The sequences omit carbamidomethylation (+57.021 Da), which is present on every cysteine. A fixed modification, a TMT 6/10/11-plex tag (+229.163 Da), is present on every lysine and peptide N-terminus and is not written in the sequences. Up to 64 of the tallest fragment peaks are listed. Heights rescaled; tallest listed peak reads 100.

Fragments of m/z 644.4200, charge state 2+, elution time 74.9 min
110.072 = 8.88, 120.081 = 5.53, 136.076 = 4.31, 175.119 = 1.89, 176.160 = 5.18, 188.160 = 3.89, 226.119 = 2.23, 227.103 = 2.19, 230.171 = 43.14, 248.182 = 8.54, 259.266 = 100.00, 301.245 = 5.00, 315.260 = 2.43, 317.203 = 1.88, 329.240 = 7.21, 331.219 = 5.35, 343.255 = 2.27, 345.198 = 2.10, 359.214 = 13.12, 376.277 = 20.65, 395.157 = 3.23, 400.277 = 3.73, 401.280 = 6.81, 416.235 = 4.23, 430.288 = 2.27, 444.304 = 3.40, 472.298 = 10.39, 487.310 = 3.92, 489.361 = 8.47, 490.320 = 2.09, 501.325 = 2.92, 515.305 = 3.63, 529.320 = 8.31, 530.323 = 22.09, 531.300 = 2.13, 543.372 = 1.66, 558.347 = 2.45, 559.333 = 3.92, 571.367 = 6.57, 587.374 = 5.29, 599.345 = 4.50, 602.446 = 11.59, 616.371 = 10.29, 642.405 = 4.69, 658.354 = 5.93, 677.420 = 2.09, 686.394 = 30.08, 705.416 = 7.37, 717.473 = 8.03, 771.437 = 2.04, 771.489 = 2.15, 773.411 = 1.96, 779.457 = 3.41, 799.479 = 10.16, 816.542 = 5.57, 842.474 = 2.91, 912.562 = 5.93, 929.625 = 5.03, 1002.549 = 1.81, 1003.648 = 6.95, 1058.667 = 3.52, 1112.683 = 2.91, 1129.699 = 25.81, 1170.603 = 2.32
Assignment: ELVDILK
Posterior probability: 99%
Modifications: only the fixed ones; Precursor mass error: +3.0 ppm; Bond coverage: 6 of 6; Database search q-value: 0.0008; Protein: 6-phospho-beta-glucosidase GmuD (gmuD, O05508); Taxon: Bacillus subtilis
Peak labels: {"whole tag": 230.171, "a1": 331.219, "b1": 359.214, "y1": 376.277, "a2": 444.304, "b2": 472.298, "y2": 489.361, "a3": 543.372, "b3": 571.367, "y3": 602.446, "b4": 686.394, "y4": 717.473, "a5": 771.489, "b5": 799.479, "y5": 816.542, "b6": 912.562, "y6": 929.625}

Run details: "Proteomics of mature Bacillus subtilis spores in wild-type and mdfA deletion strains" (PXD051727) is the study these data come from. The sample originates from Bacillus subtilis PY79. The study asks how metabolic differentiation during sporulation, which depends on the mdfA (yjbA) gene, affects the proteome of mature Bacillus subtilis spores. Wild-type and mdfA deletion spores were labelled with two TMT10plex tags (129C and 130N), combined, and split into eight high-pH reversed-phase fractions. The sample: strain: PY79; material: mature spores; extract: high pH reversed-phase peptide fraction; fraction: 4. Cleavage enzyme: trypsin. The mass spectrometer was Orbitrap Fusion.